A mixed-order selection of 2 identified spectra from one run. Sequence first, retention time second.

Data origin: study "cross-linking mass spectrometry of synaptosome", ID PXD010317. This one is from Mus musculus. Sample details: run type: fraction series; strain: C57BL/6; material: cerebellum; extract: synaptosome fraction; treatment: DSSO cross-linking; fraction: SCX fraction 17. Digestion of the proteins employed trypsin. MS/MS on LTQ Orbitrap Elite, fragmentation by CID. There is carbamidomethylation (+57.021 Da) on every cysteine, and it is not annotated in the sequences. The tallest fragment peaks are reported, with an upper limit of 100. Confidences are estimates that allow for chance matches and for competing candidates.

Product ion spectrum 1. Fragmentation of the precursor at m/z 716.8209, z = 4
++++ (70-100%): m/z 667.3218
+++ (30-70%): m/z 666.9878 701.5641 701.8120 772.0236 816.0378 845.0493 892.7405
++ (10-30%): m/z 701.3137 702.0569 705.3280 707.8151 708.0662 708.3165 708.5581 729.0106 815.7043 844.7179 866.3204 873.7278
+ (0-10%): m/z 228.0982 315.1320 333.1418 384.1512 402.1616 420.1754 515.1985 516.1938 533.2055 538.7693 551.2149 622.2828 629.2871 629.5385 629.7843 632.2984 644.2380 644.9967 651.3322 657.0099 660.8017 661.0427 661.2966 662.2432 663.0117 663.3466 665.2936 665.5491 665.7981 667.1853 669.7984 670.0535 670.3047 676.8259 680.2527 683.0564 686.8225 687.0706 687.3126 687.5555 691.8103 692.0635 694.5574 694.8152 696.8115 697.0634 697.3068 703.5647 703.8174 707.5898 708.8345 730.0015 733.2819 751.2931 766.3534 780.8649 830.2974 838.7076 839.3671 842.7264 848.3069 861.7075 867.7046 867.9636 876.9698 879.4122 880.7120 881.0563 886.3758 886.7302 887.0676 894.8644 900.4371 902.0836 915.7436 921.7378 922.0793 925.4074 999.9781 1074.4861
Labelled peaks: b3-H2O (228.0982) | b4-H2O (315.1320) | b4 (333.1418) | b5-H2O (402.1616) | b5 (420.1754) | b6-H2O (533.2055) | y8^2 (538.7693) | b6 (551.2149) | b7-H2O (662.2432) | y16^3 (666.9878) | y16^3 M+1 (667.3218) | y23^4 (669.7984) | y23^4 M+1 (670.0535) | y23^4 M+2 (670.3047) | b7 (680.2527) | b14^2 (701.3137) | y17^3 (705.3280) | y18^3 (729.0106) | b8-H2O (733.2819) | b8 (751.2931) | y19^3 (772.0236) | y12^2 (780.8649) | y20^3 (815.7043) | y20^3 M+1 (816.0378) | y21^3 (844.7179) | y21^3 M+1 (845.0493) | b9-H2O (848.3069) | b9 (866.3204) | y22^3 (873.7278) | y23^3 (892.7405) | b17^2 (894.8644) | y24^3 (921.7378) | y24^3 M+1 (922.0793) | y16^2 (999.9781)
Ranking:
* TSGSSMEADPNARPEEEARWEVCQK	0.99
RT: 62.7 min

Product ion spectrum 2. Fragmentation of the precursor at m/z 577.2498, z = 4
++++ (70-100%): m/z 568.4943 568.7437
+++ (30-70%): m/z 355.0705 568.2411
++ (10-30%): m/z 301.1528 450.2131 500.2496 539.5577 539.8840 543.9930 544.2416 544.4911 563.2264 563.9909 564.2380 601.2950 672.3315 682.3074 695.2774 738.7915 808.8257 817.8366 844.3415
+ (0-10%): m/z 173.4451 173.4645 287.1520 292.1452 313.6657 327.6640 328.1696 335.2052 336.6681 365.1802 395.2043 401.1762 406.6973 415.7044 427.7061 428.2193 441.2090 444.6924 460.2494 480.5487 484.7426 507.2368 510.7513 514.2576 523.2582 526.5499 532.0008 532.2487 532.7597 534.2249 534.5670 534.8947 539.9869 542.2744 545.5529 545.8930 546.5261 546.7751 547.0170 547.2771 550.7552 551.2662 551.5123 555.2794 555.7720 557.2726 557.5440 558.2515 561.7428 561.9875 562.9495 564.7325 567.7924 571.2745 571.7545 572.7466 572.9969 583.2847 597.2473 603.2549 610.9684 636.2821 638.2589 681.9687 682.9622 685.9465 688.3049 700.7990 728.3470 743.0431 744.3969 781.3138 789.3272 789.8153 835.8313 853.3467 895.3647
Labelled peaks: b5-H2O^2 (292.1452) | b5^2 (301.1528) | b6-H2O^2 (327.6640) | b6^2 (336.6681) | b7^2 (365.1802) | b3 (401.1762) | b8-H2O^2 (406.6973) | b8^2 (415.7044) | y4 (428.2193) | y7^2 (444.6924) | b9-H2O^2 (450.2131) | b4 (500.2496) | b10-H2O^2 (507.2368) | y13^3 (526.5499) | y5 (542.2744) | y14^3 (545.5529) | y9-H2O^2 (564.7325) | b11-H2O^2 (571.7545) | precursor-H2O^4 (572.7466) | precursor-NH3^4 (572.9969) | b5-H2O (583.2847) | b5 (601.2950) | b12-H2O^2 (636.2821) | y10^2 (638.2589) | b6 (672.3315) | y11^2 (695.2774) | b13-H2O^2 (700.7990) | y6 (728.3470) | y12^2 (738.7915) | b14-NH3^2 (781.3138) | y13^2 (789.3272) | b14^2 (789.8153) | y14-H2O^2 (808.8257) | y14^2 (817.8366) | y15-H2O^2 (844.3415) | y15^2 (853.3467) | y16-NH3^2 (895.3647)
Ranking:
* DERVTAGTSNEEECWNGHSK	0.99
RT: 42.0 min